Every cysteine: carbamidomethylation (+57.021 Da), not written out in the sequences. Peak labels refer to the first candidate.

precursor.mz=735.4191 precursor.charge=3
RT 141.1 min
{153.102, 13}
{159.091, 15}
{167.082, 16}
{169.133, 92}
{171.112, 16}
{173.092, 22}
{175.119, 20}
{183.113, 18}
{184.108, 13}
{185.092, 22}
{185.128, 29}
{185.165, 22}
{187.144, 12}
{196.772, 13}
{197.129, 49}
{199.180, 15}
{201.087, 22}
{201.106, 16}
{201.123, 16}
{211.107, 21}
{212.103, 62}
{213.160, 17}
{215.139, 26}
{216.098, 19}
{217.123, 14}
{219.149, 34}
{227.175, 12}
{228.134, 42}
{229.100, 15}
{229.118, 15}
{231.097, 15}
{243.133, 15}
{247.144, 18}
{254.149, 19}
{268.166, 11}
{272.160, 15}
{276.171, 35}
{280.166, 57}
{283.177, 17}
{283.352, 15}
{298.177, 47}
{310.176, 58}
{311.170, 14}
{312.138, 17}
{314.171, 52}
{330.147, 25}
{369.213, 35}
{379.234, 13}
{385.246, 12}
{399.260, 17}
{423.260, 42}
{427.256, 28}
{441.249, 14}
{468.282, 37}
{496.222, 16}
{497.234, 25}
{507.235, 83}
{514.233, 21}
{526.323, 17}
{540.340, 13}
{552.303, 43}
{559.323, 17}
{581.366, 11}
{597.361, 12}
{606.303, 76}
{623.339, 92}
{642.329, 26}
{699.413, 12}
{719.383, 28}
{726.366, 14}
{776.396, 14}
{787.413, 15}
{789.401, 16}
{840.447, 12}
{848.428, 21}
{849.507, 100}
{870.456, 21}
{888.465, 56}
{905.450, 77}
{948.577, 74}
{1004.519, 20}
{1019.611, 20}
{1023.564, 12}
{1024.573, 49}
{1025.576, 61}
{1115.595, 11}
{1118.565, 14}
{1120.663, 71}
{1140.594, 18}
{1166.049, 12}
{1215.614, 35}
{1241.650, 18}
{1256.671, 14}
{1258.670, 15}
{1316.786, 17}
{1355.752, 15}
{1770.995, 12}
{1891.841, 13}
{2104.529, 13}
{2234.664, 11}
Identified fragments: 219.149 is a2, 228.134 is b4-NH3++, 247.144 is b2, 254.149 is int VTA-H2O, 272.160 is int VTA, 280.166 is b5++, 298.177 is int TPV, 310.176 is y2, 312.138 is int PMT-H2O, 314.171 is int LAE, 330.147 is int PMT, 369.213 is int PVTA, 385.246 is int TAVI, 423.260 is y3, 427.256 is int ILAE, 468.282 is int PVTAV, 514.233 is int PSPMT, 552.303 is y4, 559.323 is b5, 581.366 is int PVTAVI, 623.339 is y5, 787.413 is b7, 849.507 is y7, 870.456 is b8-H2O, 888.465 is b8, 948.577 is y8, 1019.611 is y9, 1120.663 is y10, 1256.671 is b12, 1316.786 is y12, 1355.752 is b13
Putative IDs:
* VFKPSPMTPVTAVILAEIYK (confident, 99%)
Mods: none
Share of listed intensity explained: 42%
Cleavages seen: 12 of 19
Protein match: Aldehyde dehydrogenase 9 family, member A1a, tandem duplicate 2 (LOC127350611, A0A8P4JYZ5)
Taxon: Dicentrarchus labrax
Precursor neutral mass: 2203.235 Da

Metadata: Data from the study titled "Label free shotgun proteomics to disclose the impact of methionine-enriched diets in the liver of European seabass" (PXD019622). The sample was taken from Dicentrarchus labrax. Sample conditions: material: liver; time: 85 days of feeding. The proteins underwent trypsin digestion. The instrument was Q Exactive.